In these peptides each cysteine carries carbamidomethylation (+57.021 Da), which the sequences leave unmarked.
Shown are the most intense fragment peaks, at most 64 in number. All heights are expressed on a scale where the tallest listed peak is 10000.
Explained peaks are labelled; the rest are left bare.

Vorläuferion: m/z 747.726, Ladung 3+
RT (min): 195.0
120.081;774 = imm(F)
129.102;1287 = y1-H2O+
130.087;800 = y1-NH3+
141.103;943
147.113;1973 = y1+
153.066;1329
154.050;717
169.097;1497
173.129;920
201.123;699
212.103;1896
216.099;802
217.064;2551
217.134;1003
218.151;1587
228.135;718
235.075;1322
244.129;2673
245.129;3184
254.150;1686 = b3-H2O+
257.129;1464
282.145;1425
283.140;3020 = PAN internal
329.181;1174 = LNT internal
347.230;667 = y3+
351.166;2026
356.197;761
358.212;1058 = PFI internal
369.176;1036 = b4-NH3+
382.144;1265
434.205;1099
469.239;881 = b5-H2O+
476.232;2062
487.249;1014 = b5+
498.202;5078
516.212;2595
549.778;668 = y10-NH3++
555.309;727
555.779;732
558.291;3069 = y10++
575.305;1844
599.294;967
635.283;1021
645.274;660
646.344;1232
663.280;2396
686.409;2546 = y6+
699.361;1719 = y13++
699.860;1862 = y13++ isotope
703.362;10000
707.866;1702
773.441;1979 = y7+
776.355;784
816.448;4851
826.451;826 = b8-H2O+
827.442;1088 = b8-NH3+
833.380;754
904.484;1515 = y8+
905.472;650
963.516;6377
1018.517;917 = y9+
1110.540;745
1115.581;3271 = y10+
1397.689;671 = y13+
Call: ASLNTPFIPANPNMSPLESIK
Probability correct: 90%
Modified residues: none
Elemental formula: C100H161N25O31S
Calculated monoisotopic mass: 2240.1511 Da
Share of listed intensity explained: 32%
Cleavages seen: 9 of 20
Taxon: Homo sapiens

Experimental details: Source species: Homo sapiens. Sample conditions: method: Q Exactive, LC-MS/MS. Fragmentation method: HCD.